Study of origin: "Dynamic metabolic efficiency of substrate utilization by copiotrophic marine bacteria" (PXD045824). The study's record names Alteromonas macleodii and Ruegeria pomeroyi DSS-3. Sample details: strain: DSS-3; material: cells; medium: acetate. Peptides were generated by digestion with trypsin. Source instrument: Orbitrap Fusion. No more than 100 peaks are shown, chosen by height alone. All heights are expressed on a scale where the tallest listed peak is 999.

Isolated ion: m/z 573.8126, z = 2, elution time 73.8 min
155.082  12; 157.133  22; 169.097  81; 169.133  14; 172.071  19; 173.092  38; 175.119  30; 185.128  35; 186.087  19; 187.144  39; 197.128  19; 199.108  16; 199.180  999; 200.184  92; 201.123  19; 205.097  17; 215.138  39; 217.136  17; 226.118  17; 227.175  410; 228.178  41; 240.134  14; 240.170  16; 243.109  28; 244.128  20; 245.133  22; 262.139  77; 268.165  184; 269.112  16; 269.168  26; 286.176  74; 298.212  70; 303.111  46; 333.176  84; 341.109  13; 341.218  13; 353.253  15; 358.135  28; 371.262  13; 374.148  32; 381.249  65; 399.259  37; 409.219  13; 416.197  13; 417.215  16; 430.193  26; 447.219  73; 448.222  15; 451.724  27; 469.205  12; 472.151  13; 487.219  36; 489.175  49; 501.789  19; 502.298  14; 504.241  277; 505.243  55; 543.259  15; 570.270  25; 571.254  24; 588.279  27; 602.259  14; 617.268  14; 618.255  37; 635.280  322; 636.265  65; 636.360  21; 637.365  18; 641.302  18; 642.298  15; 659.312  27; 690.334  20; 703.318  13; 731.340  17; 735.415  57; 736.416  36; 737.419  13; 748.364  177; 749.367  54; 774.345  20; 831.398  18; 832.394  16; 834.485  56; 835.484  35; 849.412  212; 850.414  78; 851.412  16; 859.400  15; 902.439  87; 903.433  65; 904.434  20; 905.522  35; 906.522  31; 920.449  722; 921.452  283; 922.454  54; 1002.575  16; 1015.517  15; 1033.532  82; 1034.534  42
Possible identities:
  IIATLMGNADK - 99%
Molecular formula: C49H87N13O16S
Error: -0.7 ppm
Share of listed intensity explained: 83%
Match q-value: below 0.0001
Protein: S-methyl-5'-thioadenosine phosphorylase (mtaP, Q5LNZ2)
Location: 226-236
Neutral mass: 1145.611 Da
Order not fixed by the main ion series: D10-K11
Explained peaks: 199.180 a_2 | 920.449 y_9 | 227.175 b_2 | 635.280 y_6 | 921.452 y_9 M+1 | 504.241 y_5 | 849.412 y_8 | 268.165 int. IAT-H2O | 748.364 y_7 | 200.184 a_2 M+1 | 902.439 y_9-H2O | 333.176 y_3 | 1033.532 y_10 | 850.414 y_8 M+1 | 262.139 y_2 | 286.176 int. IAT | 447.219 y_4 | 298.212 b_3 | 381.249 b_4-H2O | 505.243 y_5 M+1 | 922.454 y_9 M+2 | 749.367 y_7 M+1 | 303.111 int. MGN | 1034.534 y_10 M+1 | 228.178 b_2 M+1 | 187.144 int. TL-CO | 215.138 int. TL | 173.092 int. AT | 399.259 b_4 | 618.255 y_6-NH3 | 487.219 y_5-NH3 | 185.128 int. IA | 374.148 int. MGNA | 243.109 int. GNA | 358.135 int. GNAD | 451.724 y_9-H2O++ | 430.193 y_4-NH3 | 269.168 int. IAT-H2O M+1 | 245.133 int. LM | 157.133 int. IA-CO | 244.128 y_2-H2O | 172.071 int. GN | 197.128 int. TL-H2O | 186.087 int. NA | 831.398 y_8-H2O | 731.340 y_7-NH3 | 217.136 int. LM-CO | 851.412 y_8 M+2 | 832.394 y_8-H2O M+1 | 417.215 int. ATLM | 1015.517 y_10-H2O | 448.222 y_4 M+1 | 617.268 y_6-H2O | 371.262 a_4 | 416.197 int. LMGN | 155.082 int. AT-H2O
Probable co-eluting peptide: AAPAVVNIYAR, charge 2, m/z 572.83; its peaks: 175.119 y_1 | 240.134 b_3 | 409.219 y_3 | 735.415 y_6 | 834.485 y_7 | 905.522 y_8 | 1002.575 y_9